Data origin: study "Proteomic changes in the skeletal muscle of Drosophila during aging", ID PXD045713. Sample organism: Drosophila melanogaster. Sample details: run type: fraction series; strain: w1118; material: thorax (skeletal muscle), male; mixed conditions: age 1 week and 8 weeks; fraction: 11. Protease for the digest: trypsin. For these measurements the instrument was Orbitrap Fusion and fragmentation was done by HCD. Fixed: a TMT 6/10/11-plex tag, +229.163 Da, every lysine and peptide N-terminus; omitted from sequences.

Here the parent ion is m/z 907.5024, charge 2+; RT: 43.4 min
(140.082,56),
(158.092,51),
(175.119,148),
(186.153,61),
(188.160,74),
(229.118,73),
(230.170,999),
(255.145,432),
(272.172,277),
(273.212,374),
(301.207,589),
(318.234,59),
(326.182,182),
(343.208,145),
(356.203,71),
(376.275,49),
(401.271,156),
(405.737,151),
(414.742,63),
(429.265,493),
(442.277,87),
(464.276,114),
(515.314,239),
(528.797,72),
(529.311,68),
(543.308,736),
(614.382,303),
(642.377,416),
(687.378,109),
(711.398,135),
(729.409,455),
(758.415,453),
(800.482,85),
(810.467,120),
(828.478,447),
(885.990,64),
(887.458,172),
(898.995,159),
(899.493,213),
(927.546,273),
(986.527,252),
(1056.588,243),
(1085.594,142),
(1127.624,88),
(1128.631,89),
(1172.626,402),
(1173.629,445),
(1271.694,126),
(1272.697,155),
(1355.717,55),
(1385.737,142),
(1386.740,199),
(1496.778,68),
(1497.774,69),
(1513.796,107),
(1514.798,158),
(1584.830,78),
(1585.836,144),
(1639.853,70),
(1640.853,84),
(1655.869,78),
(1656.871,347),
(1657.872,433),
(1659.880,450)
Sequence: AQNVSVVEAGTSVAPR [0.99]
Molecular formula: C74[13C]4H133N22[15N]O26
Theoretical neutral mass: 1812.9897 Da
Precursor error: +0.3 ppm
Intensity explained: 81%
Bond coverage: 14 of 15
Assigned peaks:
y1-NH3 158.092
y1 175.119
internal VE 229.118
whole tag 230.170
y2-NH3 255.145
y2 272.172
a1 273.212
b1 301.207
y3-NH3 326.182
y3 343.208
a2 401.271
b2 429.265
y4 442.277
a3 515.314
y5 529.311
b3 543.308
a4 614.382
b4 642.377
y7 687.378
b5-H2O 711.398
b5 729.409
y8 758.415
a6 800.482
b6-H2O 810.467
b6 828.478
y9 887.458
p-NH3++ 898.995
p-NH3++ isotope 899.493
b7 927.546
y10 986.527
b8 1056.588
y11 1085.594
b9 1127.624
b9 isotope 1128.631
y12 1172.626
y12 isotope 1173.629
y13 1271.694
y13 isotope 1272.697
y14 1385.737
y14 isotope 1386.740
y15-NH3 1496.778
y15-NH3 isotope 1497.774
y15 1513.796
y15 isotope 1514.798